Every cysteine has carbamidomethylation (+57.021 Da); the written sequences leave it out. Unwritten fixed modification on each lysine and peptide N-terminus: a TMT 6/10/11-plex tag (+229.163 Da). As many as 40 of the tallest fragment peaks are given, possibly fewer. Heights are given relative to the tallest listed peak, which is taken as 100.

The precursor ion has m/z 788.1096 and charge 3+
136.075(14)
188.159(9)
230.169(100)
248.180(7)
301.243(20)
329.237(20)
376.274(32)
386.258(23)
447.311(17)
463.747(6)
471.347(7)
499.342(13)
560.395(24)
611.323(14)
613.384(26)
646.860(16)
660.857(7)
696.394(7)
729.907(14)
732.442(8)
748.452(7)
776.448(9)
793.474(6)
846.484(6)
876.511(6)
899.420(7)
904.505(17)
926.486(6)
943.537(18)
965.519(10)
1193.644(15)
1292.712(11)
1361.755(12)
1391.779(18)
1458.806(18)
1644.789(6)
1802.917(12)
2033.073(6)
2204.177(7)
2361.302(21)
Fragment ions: -
Proposed sequence: unidentified
Measured neutral mass: 2361.307 Da

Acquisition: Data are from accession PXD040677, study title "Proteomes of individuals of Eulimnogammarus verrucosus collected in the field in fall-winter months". Proteins were cut into peptides with trypsin. The mass spectrometer used for acquisition was Q Exactive HF. Where isotope peaks gave a fragment's charge, it was converted to its singly charged m/z.